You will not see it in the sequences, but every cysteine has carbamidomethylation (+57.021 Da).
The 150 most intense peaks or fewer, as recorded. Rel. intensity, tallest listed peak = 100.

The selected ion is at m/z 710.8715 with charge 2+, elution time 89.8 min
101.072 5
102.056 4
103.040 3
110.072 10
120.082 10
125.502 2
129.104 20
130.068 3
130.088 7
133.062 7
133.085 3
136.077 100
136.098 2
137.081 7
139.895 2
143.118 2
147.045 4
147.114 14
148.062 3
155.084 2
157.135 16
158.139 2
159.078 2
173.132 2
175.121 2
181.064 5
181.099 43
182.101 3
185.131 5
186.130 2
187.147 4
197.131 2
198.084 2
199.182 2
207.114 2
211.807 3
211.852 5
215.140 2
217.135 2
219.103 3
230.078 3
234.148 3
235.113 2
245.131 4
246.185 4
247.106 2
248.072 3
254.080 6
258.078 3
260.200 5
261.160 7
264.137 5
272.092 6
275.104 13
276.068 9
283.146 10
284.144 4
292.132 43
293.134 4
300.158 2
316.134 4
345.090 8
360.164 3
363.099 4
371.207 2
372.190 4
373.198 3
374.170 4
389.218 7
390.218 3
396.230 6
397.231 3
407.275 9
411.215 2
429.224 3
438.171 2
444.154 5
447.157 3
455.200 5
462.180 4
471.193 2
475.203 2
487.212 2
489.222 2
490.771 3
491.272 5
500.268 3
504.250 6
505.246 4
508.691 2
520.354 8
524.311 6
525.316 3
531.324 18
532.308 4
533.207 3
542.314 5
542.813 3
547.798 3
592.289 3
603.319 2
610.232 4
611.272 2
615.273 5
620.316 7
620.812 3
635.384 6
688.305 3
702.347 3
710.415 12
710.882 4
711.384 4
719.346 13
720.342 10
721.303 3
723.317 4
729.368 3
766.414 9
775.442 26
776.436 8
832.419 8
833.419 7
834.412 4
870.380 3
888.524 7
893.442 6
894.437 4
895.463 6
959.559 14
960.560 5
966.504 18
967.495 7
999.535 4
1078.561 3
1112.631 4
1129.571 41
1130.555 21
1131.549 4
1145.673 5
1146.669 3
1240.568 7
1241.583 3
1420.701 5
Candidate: DCSVALPFPSISK
Confidence: firm, 99%
Molecular formula: C63H101N15O20S; Mass error: +15.2 ppm; Bond coverage: 8 of 12; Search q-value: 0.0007; From protein: Mediator of DNA damage checkpoint protein 1 (MDC1, Q14676); Residues: 61-73; Organism: Homo sapiens; Observed mass: 1419.728 Da; Termini: one end was not made by the enzyme
Fragment matches:
120.082: immonium F
129.104: y1-H2O
130.088: y1-NH3
147.114: y1
234.148: y2
248.072: a2
276.068: b2
345.090: b3-H2O
363.099: b3
444.154: b4-H2O
531.324: y5
533.207: b5
702.347: p-NH3^2
775.442: y7
888.524: y8
959.559: y9
960.560: y9 M+1
1145.673: y11
1146.669: y11 M+1

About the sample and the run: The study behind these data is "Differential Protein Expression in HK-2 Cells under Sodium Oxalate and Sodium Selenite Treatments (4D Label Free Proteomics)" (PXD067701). This sample is of Homo sapiens origin. The sample: strain: HK-2; material: cells. Digested with trypsin. Instrument and fragmentation method: Q Exactive, HCD.